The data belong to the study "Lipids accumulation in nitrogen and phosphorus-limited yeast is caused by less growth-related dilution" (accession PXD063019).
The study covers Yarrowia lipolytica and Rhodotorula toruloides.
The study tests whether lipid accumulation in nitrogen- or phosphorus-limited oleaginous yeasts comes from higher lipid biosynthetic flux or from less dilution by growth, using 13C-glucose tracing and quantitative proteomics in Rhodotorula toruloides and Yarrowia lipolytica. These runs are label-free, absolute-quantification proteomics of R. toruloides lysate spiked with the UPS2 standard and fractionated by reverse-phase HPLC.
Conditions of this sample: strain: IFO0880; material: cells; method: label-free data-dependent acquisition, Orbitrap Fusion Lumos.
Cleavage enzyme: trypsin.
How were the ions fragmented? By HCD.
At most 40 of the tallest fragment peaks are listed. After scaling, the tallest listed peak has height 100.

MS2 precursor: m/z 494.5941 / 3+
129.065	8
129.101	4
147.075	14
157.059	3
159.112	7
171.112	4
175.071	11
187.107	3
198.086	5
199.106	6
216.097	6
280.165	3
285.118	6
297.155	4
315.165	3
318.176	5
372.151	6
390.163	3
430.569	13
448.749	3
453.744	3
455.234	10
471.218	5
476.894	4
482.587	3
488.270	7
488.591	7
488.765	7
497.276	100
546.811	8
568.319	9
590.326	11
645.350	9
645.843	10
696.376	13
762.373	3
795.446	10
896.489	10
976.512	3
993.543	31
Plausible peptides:
* SSQSVPTVQLHNGK (prob. 99%)
Molecular formula: C62H104N20O22 | Precursor error: -2.0 ppm | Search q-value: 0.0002 | Precursor neutral mass: 1480.760 Da
Assignments:
129.065	8 (unassigned)
129.101	4 (y(1)-H2O)
147.075	14 (a(2))
157.059	3 (b(2)-H2O)
159.112	7 (unassigned)
171.112	4 (PT-CO internal)
175.071	11 (b(2))
187.107	3 (y(2)-NH3)
198.086	5 (SQ-H2O internal)
199.106	6 (PT internal)
216.097	6 (SQ internal)
280.165	3 (unassigned)
285.118	6 (b(3)-H2O)
297.155	4 (QSV-H2O internal)
315.165	3 (QSV internal)
318.176	5 (y(3))
372.151	6 (b(4)-H2O)
390.163	3 (b(4))
430.569	13 (unassigned)
448.749	3 (y(8)++)
453.744	3 (unassigned)
455.234	10 (y(4))
471.218	5 (b(5)-H2O)
476.894	4 (unassigned)
482.587	3 (unassigned)
488.270	7 (y(9)-H2O++)
488.591	7 (parent-H2O+++)
488.765	7 (y(9)-NH3++)
497.276	100 (y(9)++)
546.811	8 (y(10)++)
568.319	9 (y(5))
590.326	11 (y(11)++)
645.350	9 (y(12)-H2O++)
645.843	10 (y(12)-NH3++)
696.376	13 (y(6))
762.373	3 (unassigned)
795.446	10 (y(7))
896.489	10 (y(8))
976.512	3 (y(9)-NH3)
993.543	31 (y(9))